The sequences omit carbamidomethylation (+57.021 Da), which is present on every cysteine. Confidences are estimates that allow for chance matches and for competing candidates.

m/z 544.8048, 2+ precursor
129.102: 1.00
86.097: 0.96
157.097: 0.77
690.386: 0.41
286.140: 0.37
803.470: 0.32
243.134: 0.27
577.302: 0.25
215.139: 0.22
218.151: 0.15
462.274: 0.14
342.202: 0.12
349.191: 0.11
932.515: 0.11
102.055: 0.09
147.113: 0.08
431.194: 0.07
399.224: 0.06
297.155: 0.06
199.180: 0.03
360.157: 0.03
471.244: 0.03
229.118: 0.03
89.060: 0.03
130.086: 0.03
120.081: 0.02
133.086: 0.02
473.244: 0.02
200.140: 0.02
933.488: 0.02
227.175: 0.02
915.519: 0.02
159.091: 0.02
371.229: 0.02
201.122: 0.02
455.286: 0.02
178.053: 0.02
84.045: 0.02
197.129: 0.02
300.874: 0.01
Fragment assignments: 84.045 = immonium E-H2O, 86.097 = immonium L/I, 102.055 = immonium E, 129.102 = a1, 130.086 = y1-NH3, 147.113 = y1, 157.097 = b1, 199.180 = internal II-CO, 200.140 = y2-H2O, 201.122 = y2-NH3, 215.139 = internal EI-CO, 218.151 = y2, 227.175 = internal II, 229.118 = internal ID, 243.134 = internal EI, 286.140 = b2, 342.202 = internal IID, 349.191 = y3, 360.157 = internal DLM, 371.229 = a3, 399.224 = b3, 431.194 = internal DLMA, 455.286 = internal IIDL, 462.274 = y4, 471.244 = internal EIID, 473.244 = internal IDLM, 577.302 = y5, 690.386 = y6, 803.470 = y7, 932.515 = y8
What it could be:
1) [Carbamyl]-LEIIDLMAK, probability 90%
Chemical formula: C48H85N11O15S
Protein match: Arginine kinase 1 (NEMVEDRAFT_v1g79604, A7RER2)
Protein positions: 170-178
Species: Nematostella vectensis
Order not fixed by the main ion series: none

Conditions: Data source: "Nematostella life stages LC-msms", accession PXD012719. Sample: Nematostella vectensis. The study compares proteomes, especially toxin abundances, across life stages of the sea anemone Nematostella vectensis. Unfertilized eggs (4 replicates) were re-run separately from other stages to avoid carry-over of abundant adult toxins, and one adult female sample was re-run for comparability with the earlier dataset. Protease used: trypsin. Spectra were acquired on Q Exactive. Where isotope peaks gave a fragment's charge, it was converted to its singly charged m/z.